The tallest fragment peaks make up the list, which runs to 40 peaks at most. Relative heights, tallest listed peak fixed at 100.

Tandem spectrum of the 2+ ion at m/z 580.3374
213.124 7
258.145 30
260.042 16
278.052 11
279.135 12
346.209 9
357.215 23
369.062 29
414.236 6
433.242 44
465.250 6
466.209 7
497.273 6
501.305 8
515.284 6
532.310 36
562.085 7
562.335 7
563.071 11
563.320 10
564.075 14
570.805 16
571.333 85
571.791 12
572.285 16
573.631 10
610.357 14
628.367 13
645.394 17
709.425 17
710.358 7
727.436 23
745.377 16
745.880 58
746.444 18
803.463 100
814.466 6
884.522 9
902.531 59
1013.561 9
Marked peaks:
b3 258.145
y3 346.209
b4 357.215
b5 414.236
y4 433.242
b6-18 497.273
y10^2 501.305
b6 515.284
y5 532.310
precursor-18^2 571.333
b7-18 610.357
b7 628.367
y6 645.394
b8-18 709.425
b8 727.436
y7 746.444
y8 803.463
b9 814.466
y9-18 884.522
y9 902.531
b11 1013.561
Likeliest peptide: TGVVGTIVSAQK (prob. 0.99)
Mods: none | Theoretical neutral mass: 1158.6608 Da | Precursor mass error: -0.5 ppm | Explained intensity: 66% | Bond coverage: 9 of 11 | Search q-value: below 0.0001 | Neutral mass: 1158.660 Da

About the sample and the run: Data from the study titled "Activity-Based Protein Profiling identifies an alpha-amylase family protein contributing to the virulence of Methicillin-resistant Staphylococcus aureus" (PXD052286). The material is from Staphylococcus aureus. Experimental condition: strain: USA300 JE2; material: cells; medium: tryptic soy agar with 100 mM MgCl2; time: 24 h growth; extract: streptavidin enrichment of probe-labelled proteins. Cleaved with trypsin. How were the spectra acquired? On LTQ Orbitrap, using CID.